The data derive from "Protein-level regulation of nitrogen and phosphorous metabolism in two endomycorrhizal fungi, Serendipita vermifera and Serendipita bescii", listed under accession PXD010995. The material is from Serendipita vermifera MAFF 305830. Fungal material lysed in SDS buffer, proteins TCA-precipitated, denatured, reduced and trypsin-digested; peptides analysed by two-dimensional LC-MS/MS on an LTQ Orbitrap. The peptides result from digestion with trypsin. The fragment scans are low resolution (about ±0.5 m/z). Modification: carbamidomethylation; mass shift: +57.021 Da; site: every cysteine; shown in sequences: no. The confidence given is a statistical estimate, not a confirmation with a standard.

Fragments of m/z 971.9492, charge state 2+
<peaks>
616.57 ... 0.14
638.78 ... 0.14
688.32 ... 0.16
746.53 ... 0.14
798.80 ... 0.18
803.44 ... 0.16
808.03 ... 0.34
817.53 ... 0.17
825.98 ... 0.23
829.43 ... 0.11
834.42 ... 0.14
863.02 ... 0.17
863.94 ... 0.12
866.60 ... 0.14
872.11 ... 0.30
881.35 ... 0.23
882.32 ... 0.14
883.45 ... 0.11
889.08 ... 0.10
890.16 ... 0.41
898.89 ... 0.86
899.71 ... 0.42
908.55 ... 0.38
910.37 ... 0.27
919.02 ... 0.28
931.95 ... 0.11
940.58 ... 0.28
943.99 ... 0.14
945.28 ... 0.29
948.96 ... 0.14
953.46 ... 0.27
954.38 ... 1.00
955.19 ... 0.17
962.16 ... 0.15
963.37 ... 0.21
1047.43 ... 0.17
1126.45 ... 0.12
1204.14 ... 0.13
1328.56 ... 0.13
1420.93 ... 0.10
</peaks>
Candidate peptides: no peptide assigned